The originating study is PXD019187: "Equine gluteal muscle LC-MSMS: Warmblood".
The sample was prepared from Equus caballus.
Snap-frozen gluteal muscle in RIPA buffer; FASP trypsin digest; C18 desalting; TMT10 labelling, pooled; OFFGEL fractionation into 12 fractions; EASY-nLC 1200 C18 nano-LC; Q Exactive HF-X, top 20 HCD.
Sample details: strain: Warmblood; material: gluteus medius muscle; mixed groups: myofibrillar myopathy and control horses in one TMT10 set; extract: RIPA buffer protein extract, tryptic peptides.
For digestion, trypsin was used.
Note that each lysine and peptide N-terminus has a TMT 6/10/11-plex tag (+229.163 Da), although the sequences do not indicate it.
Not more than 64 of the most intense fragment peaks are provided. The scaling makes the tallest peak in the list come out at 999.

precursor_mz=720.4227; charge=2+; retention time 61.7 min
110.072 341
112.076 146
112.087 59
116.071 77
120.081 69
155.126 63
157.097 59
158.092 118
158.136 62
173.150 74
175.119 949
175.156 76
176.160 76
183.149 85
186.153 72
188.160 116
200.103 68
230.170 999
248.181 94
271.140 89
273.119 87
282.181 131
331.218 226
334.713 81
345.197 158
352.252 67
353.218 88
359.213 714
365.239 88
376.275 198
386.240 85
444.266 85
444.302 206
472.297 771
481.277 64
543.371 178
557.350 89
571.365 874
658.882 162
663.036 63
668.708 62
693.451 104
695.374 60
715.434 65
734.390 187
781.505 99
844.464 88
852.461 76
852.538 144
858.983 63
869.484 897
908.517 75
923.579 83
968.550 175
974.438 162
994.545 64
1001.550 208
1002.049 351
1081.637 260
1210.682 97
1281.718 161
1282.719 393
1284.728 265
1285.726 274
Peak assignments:
230.170	tag ion
175.119	y1
869.484	y8
571.365	b3
472.297	b2
359.213	b1
1081.637	y10
331.218	a1
444.302	a2
543.371	a3
968.550	y9
852.538	b6
282.181	PIA internal
158.092	y1-NH3
781.505	b5
271.140	AAQ internal
353.218	PIAA internal
273.119	y2-NH3
923.579	b7
852.461	y8-NH3
200.103	AQ internal
481.277	PIAAQ internal
112.087	immonium R-NH3
Ranked matches:
* ELVPIAAQVDR (99%)
Modified residues: only the fixed ones
Elemental formula: C61[13C]4H111N16[15N]O19
Calculated monoisotopic mass: 1438.8347 Da
Precursor error: -2.7 ppm
Explained intensity: 59%
Backbone bonds with an ion: 7 of 10
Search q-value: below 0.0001
Protein: Short-chain specific acyl-CoA dehydrogenase, mitochondrial (ACADS, A0A3Q2H021)
Position in protein: 52-62
Protein's organism: Equus caballus
Measured neutral mass: 1438.831 Da
Residues whose order the peaks leave open: P4-I5, Q8-D10